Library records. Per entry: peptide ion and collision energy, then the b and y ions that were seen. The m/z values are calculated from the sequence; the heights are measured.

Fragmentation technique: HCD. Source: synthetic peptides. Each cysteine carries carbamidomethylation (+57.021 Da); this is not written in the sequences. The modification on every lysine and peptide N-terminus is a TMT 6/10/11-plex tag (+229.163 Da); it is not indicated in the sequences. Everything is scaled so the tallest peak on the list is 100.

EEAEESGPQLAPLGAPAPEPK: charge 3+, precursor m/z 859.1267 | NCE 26
[350.216]=31.0 y4++;
[376.276]=5.0 y1;
[385.734]=2.0 y5++;
[434.260]=26.0 y6++;
[469.779]=8.0 y7++;
[473.328]=40.0 y2;
[559.292]=2.0 b3;
[603.358]=43.0 y10++;
[638.877]=7.0 y11++;
[688.335]=10.0 b4;
[699.424]=46.0 y4;
[770.461]=5.0 y5;
[817.378]=19.0 b5;
[867.514]=100.0 y6;
[904.410]=12.0 b6;
[938.551]=8.0 y7;
[961.431]=25.0 b7;
[995.572]=12.0 y8;
[1186.542]=7.0 b9;
[1205.709]=30.0 y10;
[1299.627]=10.0 b10;
[1370.664]=32.0 b11;
[1708.859]=3.0 b15

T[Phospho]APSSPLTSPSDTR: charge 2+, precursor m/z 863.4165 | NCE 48
[175.119]=31.0 y1;
[276.167]=100.0 y2;
[391.194]=1.0 y3;
[411.184]=7.0 b1;
[482.221]=1.0 b2;
[575.278]=5.0 y5;
[662.310]=3.0 y6;
[763.358]=2.0 y7;
[973.495]=2.0 y9;
[1244.612]=1.0 y12

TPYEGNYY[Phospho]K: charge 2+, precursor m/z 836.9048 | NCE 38
[331.218]=100.0 b1;
[376.276]=29.0 y1;
[428.271]=1.0 b2;
[591.334]=10.0 b3;
[619.305]=22.0 y2;
[671.800]=9.0 y8++;
[720.377]=16.0 b4;
[777.398]=4.0 b5;
[782.369]=18.0 y3;
[891.441]=9.0 b6;
[896.412]=8.0 y4;
[953.433]=27.0 y5;
[1054.504]=4.0 b7;
[1082.476]=6.0 y6;
[1297.534]=3.0 b8;
[1342.592]=30.0 y8

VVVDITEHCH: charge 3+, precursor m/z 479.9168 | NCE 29
[156.077]=7.0 y1;
[227.087]=7.0 y3++;
[291.608]=3.0 y4++;
[316.107]=20.0 y2;
[329.239]=12.0 b1;
[342.132]=23.0 y5++;
[398.674]=19.0 y6++;
[428.307]=44.0 b2;
[453.166]=22.0 y3;
[456.187]=5.0 y7++;
[527.375]=20.0 b3;
[561.821]=2.0 b8++;
[582.209]=16.0 y4;
[641.837]=2.0 b9++;
[642.402]=100.0 b4;
[683.257]=36.0 y5;
[755.486]=13.0 b5;
[796.341]=4.0 y6;
[856.534]=2.0 b6;
[911.368]=5.0 y7;
[985.577]=2.0 b7

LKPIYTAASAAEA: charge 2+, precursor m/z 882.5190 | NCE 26
[219.098]=2.0 y2;
[290.135]=2.0 y3;
[343.254]=2.0 b1;
[361.172]=1.0 y4;
[448.204]=2.0 y5;
[519.241]=1.0 y6;
[587.884]=6.0 b6++;
[623.402]=15.0 b7++;
[658.921]=36.0 b8++;
[700.512]=7.0 b2;
[702.437]=50.0 b9++;
[737.955]=56.0 b10++;
[773.474]=100.0 b11++;
[837.995]=96.0 b12++;
[910.649]=2.0 b4;
[1073.712]=2.0 b5;
[1174.760]=2.0 b6;
[1245.797]=2.0 b7;
[1316.834]=3.0 b8;
[1403.866]=1.0 b9

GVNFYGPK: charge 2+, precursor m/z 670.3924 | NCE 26
[287.192]=10.0 b1;
[376.276]=8.0 y1;
[386.260]=56.0 b2;
[473.328]=59.0 y2;
[500.303]=37.0 b3;
[530.350]=100.0 y3;
[647.371]=66.0 b4;
[693.413]=73.0 y4;
[810.435]=90.0 b5;
[840.482]=46.0 y5;
[867.456]=47.0 b6;
[954.525]=52.0 y6;
[1053.593]=8.0 y7

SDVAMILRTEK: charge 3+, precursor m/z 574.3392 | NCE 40
[253.163]=5.0 y2++;
[317.202]=9.0 b1;
[376.276]=100.0 y1;
[381.737]=4.0 y4++;
[432.229]=40.0 b2;
[438.279]=3.0 y5++;
[505.318]=16.0 y2;
[531.298]=21.0 b3;
[558.326]=11.0 b8++;
[560.341]=4.0 y7++;
[595.860]=4.0 y8++;
[602.335]=57.0 b4;
[606.366]=40.0 y3;
[645.394]=28.0 y9++;
[702.908]=6.0 y10++;
[733.375]=56.0 b5;
[762.467]=4.0 y4;
[846.459]=18.0 b6;
[875.551]=4.0 y5;
[959.543]=4.0 b7

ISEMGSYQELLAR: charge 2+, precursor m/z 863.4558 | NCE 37
[175.119]=100.0 y1;
[246.156]=17.0 y2;
[343.254]=77.0 b1;
[359.240]=14.0 y3;
[430.286]=33.0 b2;
[472.324]=58.0 y4;
[559.329]=64.0 b3;
[601.367]=10.0 y5;
[690.369]=32.0 b4;
[729.425]=9.0 y6;
[747.391]=29.0 b5;
[834.423]=78.0 b6;
[892.489]=12.0 y7;
[997.486]=39.0 b7;
[1036.542]=35.0 y9;
[1125.545]=27.0 b8;
[1167.583]=45.0 y10;
[1254.587]=48.0 b9;
[1296.625]=19.0 y11;
[1367.671]=19.0 b10;
[1383.657]=90.0 y12;
[1480.755]=6.0 b11;
[1551.793]=19.0 b12

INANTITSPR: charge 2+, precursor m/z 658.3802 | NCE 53
[175.119]=100.0 y1;
[272.172]=69.8 y2;
[343.254]=90.6 b1;
[359.204]=20.8 y3;
[430.235]=3.8 y8++;
[457.297]=98.1 b2;
[460.251]=9.4 y4;
[528.334]=58.5 b3;
[573.336]=5.7 y5;
[642.377]=71.7 b4;
[674.383]=1.9 y6;
[743.425]=18.9 b5